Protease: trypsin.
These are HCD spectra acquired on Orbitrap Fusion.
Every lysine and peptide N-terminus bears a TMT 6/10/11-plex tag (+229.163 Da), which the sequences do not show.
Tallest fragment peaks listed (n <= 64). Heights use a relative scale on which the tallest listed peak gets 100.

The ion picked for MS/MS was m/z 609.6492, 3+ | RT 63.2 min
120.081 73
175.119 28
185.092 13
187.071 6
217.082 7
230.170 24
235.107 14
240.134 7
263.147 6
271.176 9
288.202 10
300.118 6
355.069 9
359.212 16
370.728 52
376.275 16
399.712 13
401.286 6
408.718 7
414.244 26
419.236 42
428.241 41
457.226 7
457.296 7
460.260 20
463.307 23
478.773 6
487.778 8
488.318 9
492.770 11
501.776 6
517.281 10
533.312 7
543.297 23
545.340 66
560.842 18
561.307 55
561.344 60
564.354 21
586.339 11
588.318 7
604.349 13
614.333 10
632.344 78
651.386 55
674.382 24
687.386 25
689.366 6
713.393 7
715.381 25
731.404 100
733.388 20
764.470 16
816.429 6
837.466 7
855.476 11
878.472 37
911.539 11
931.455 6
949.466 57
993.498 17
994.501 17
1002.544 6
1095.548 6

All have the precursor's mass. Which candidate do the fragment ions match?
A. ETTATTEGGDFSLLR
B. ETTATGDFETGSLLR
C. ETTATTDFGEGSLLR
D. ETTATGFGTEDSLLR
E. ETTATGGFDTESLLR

The answer is C. Match counts for b and y ions: 10 for A, 10 for B, 15 for C, 11 for D and 10 for E.

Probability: 0.99
Fragment assignments:
120.081  immonium F
175.119  y1
187.071  GE internal
217.082  TD internal
230.170  tag ion
271.176  y2-NH3
288.202  y2
359.212  b1
401.286  y3
460.260  b2
488.318  y4
533.312  a3
543.297  b3-H2O
545.340  y5
561.307  b3
604.349  a4
614.333  b4-H2O
632.344  b4
674.382  y6
713.393  y7-H2O
715.381  b5-H2O
731.404  y7
733.388  b5
816.429  b6-H2O
878.472  y8
931.455  b7-H2O
949.466  b7
993.498  y9
994.501  y9 iso1